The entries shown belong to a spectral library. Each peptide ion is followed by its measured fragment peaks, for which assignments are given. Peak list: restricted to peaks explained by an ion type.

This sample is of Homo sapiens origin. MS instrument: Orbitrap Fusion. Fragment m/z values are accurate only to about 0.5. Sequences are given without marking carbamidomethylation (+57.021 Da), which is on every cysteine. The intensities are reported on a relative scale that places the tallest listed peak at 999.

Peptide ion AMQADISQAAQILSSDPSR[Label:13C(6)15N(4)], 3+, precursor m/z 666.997
369.21 [999] = y3
771.32 [514] = y7
658.27 [500] = y6
884.45 [255] = y8
772.31 [179] = y7 isotope
351.17 [147] = y3-18
1012.47 [141] = y9
185.09 [137] = y1
571.21 [130] = y5
659.26 [122] = y6 isotope
331.09 [110] = b3
630.27 [108] = b6
175.01 [107] = a2
885.40 [94] = y8 isotope
370.20 [92] = y3 isotope
203.08 [82] = b2
916.31 [79] = b9
484.20 [75] = y4
1013.47 [75] = y9 isotope
1083.47 [73] = y10
995.45 [72] = y9-17
517.15 [71] = b5
987.38 [56] = b10
631.22 [49] = b6 isotope
499.20 [48] = b5-18
572.26 [47] = y5 isotope
1154.52 [43] = y11
P(correct): 99%

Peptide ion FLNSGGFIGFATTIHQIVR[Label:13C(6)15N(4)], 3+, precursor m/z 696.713
233.14 [999] = a2
1252.62 [965] = y11
1253.66 [658] = y11 isotope
977.59 [423] = y8
1048.56 [417] = y9
662.39 [370] = y5
818.42 [340] = b8-18
525.28 [320] = y4
185.12 [285] = y1
876.48 [248] = y7
261.14 [247] = b2
626.89 [231] = y11^2
1049.50 [219] = y9 isotope
1365.71 [200] = y12
683.41 [189] = y12^2
1195.66 [186] = y10
775.45 [166] = y6
978.55 [160] = y8 isotope
1196.59 [135] = y10 isotope
1366.75 [130] = y12 isotope
814.02 [123] = y15^2
1030.54 [103] = y9-18
663.38 [102] = y5 isotope
397.24 [100] = y3
819.43 [91] = b8-18 isotope
P(correct): 99%

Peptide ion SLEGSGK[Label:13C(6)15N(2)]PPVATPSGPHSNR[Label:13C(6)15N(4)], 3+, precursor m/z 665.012
173.12 [999] = a2
861.32 [633] = y8
431.30 [369] = b9^2 or y8^2
1326.60 [315] = y13
201.07 [312] = b2
862.34 [278] = y8 isotope
1327.67 [274] = y13 isotope
764.28 [218] = y7 or b8
1033.37 [207] = y10
832.49 [181] = y17^2
654.90 [175] = y13-18^2
194.07 [169] = b4^2 or y3^2
185.07 [134] = y1
677.29 [133] = y6
620.29 [133] = y5
962.43 [132] = y9
1229.52 [128] = y12 or b13
897.41 [124] = y18^2
843.40 [118] = b9-18 or y8-18
615.35 [96] = y12^2 or b13^2
386.07 [86] = y3
369.19 [81] = b4-18 or y3-17
339.19 [80] = y6^2 or y10-18^3
760.39 [74] = y15^2
P(correct): 99%

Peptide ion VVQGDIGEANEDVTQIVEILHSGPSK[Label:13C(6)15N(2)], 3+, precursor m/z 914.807
1074.53 [999] = y10
171.16 [729] = a2
975.50 [693] = y9
1416.70 [651] = y13
620.31 [603] = y6
1187.61 [551] = y11
1066.16 [549] = y20^2
1075.53 [511] = y10 isotope
733.35 [504] = y7
483.26 [483] = y5
1417.71 [436] = y13 isotope
1188.56 [375] = y11 isotope
199.12 [357] = b2
396.21 [354] = y4
976.51 [324] = y9 isotope
846.41 [312] = y8
973.22 [279] = y18^2
1315.69 [270] = y12
327.17 [265] = b3
1208.78 [262] = y23^2
499.20 [239] = b5
1316.66 [213] = y12 isotope
937.67 [173] = y17^2
734.41 [161] = y7 isotope
847.41 [159] = y8 isotope
621.35 [153] = y6 isotope
1122.66 [152] = y21^2
1516.76 [150] = y14 isotope
1298.63 [143] = y12-17
1515.73 [140] = y14
339.13 [135] = y3
816.23 [130] = y15^2
957.45 [128] = y9-18
715.32 [126] = y7-18
P(correct): 99%

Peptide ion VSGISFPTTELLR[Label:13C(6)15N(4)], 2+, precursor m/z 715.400
839.42 [999] = y7
1073.49 [830] = y9
1074.48 [483] = y9 isotope
840.41 [392] = y7 isotope
986.49 [320] = y8
226.05 [293] = b3-18
244.08 [167] = b3
329.17 [165] = a4
987.48 [160] = y8 isotope
185.09 [117] = y1
1243.62 [104] = y11
187.10 [94] = b2
411.25 [93] = y3
420.29 [92] = y7^2
159.12 [87] = a2
169.03 [70] = b2-18
1244.56 [70] = y11 isotope
742.41 [64] = y6
821.40 [63] = y7-18
1330.62 [56] = y12
1331.63 [52] = y12 isotope
1055.50 [52] = y9-18
1186.60 [46] = y10
641.41 [44] = y5
298.17 [40] = y2
P(correct): 99%

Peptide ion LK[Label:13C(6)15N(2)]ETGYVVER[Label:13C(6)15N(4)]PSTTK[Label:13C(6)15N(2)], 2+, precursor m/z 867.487
1355.66 [999] = y12
1484.70 [993] = y13
1485.65 [848] = y13 isotope
1254.56 [846] = y11
1034.52 [822] = y9
935.50 [773] = y8
1356.65 [711] = y12 isotope
811.10 [696] = y14^2
1255.57 [623] = y11 isotope
858.64 [536] = p-18^2
743.12 [490] = y13^2
250.15 [486] = b2
836.45 [480] = y7
379.25 [463] = b3
1035.55 [426] = y9 isotope
1197.60 [422] = y10
799.48 [329] = b7
936.51 [326] = y8 isotope
707.41 [316] = y6
541.30 [279] = y5
1198.61 [257] = y10 isotope
678.43 [245] = y12^2
1466.65 [213] = y13-18
700.37 [212] = b6
1193.53 [181] = b10
1337.61 [156] = y12-18
898.47 [134] = b8
1194.53 [132] = b10 isotope
790.49 [132] = b14^2
837.44 [131] = y7 isotope
452.21 [121] = a4
800.43 [119] = b7 isotope
361.21 [116] = b3-18
155.05 [109] = y1
917.48 [104] = y8-18
380.12 [98] = b3 isotope
480.32 [97] = b4
1016.54 [95] = y9-18
708.34 [94] = y6 isotope
P(correct): 99%